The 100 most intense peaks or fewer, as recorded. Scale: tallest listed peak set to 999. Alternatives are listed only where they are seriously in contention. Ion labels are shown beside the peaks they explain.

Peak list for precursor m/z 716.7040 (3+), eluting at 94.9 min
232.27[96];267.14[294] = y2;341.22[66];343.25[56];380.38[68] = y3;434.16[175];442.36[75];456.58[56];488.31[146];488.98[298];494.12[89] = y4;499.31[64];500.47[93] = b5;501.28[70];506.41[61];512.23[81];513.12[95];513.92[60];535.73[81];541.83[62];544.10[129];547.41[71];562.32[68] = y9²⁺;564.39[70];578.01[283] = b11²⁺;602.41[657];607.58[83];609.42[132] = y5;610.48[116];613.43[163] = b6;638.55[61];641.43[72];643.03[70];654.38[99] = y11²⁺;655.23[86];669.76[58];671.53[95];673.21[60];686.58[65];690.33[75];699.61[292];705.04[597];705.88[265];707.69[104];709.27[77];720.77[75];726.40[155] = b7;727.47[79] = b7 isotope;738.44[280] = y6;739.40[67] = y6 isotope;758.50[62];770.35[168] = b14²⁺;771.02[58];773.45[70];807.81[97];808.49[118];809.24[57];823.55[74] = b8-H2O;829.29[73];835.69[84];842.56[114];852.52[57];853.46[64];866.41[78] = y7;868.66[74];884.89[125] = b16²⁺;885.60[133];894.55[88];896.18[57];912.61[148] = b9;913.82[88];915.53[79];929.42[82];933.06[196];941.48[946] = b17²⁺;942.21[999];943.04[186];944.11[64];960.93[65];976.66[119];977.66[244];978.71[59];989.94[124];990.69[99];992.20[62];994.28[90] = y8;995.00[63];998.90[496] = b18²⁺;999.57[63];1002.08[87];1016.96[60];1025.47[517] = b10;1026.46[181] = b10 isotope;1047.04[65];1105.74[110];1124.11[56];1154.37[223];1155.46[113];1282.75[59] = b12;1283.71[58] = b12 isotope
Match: TPMGIILDALEQQEDNINK(+6.02)
Est. probability: 0.99
Also possible: none in contention
Mods: a heavy SILAC label on K19
Calculated mass: 2147.0876 Da
Error: +1.2 ppm
Intensity explained: 34%
Backbone bonds with an ion: 14 of 18
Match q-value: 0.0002
Organism: Mus musculus
Measured neutral mass: 2147.090 Da
Order not shown by the fragments: T1-I5

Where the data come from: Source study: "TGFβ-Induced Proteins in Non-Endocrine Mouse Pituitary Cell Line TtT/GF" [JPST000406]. The sample derives from Mus musculus. Conditions of this sample: strain: TtT/GF; material: cultured cells; silac mix: vehicle (light) and TGFβ (heavy); fraction: fraction 2. The proteins had been digested by trypsin. Instrument for these spectra: LTQ Orbitrap. Low-resolution MS/MS; allow 0.5 m/z on fragment masses.